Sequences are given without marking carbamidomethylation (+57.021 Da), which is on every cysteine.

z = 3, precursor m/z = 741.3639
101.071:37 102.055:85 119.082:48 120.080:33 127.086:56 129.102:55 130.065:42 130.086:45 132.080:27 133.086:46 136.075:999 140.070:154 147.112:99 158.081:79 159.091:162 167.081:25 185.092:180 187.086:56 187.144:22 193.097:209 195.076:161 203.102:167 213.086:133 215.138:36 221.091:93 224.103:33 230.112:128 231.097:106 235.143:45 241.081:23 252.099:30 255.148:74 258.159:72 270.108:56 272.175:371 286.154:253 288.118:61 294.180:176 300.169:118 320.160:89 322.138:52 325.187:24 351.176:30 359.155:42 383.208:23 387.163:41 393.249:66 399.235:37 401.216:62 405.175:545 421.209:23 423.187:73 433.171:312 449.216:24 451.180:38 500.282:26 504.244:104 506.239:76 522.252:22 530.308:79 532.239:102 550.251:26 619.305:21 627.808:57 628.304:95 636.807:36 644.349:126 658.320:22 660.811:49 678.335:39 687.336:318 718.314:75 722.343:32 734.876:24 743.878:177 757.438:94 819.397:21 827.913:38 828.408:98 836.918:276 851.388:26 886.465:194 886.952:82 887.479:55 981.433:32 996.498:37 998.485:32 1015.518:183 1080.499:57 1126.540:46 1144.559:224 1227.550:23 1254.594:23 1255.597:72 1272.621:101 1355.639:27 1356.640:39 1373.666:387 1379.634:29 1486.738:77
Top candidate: ETGYVWITQEEEINHVFK (prob. 99%)
Mods: none | Elemental formula: C102H148N24O32 | Calculated monoisotopic mass: 2221.0691 Da | Precursor error: +0.3 ppm | Measured neutral mass: 2221.070 Da | Residues the ladder does not order: E1-T2
Marked peaks:
  101.071 immonium Q
  102.055 a1
  120.080 immonium F
  129.102 y1-H2O
  130.086 y1-NH3
  136.075 immonium Y
  147.112 y1
  159.091 immonium W
  187.144 int. IT-CO
  193.097 int. GY-CO
  203.102 a2
  213.086 b2-H2O
  215.138 int. IT
  221.091 int. GY
  230.112 int. TQ
  231.097 b2
  258.159 int. VW-CO
  270.108 b3-H2O
  272.175 int. WI-CO
  286.154 int. VW
  288.118 b3
  294.180 y2
  300.169 int. WI
  320.160 int. GYV
  322.138 int. TGY
  351.176 int. NHV
  359.155 int. TQE
  383.208 int. WIT-H2O
  393.249 y3
  399.235 int. VWI
  401.216 int. WIT
  421.209 int. TGYV
  423.187 a4
  433.171 b4-H2O
  449.216 int. YVW
  451.180 b4
  500.282 int. VWIT
  506.239 int. GYVW
  522.252 a5
  530.308 y4
  532.239 b5-H2O
  550.251 b5
  627.808 y10-H2O++
  628.304 y10-NH3++
  636.807 y10++
  644.349 y5
  678.335 y11-H2O++
  687.336 y11++
  718.314 b6-H2O
  734.876 y12-H2O++
  743.878 y12++
  757.438 y6
  827.913 y13-H2O++
  828.408 y13-NH3++
  836.918 y13++
  996.498 y16++
  998.485 y8-NH3
  1015.518 y8
  1126.540 y9-H2O
  1144.559 y9
  1255.597 y10-NH3
  1272.621 y10
  1356.640 y11-NH3
  1373.666 y11
  1486.738 y12

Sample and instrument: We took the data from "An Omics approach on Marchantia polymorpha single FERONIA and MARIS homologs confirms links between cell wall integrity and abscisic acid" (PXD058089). Species of origin: Marchantia polymorpha. Recorded for this sample: run type: fraction series; material: thallus with rhizoids; pooled conditions: Tak-1, Tak-2, Mpfer-1, Mpmri-1; extract: strong cation exchange fractionation; fraction: SCX fraction 8. For digestion, trypsin was used. Note that the data were acquired on Q Exactive Plus with HCD fragmentation.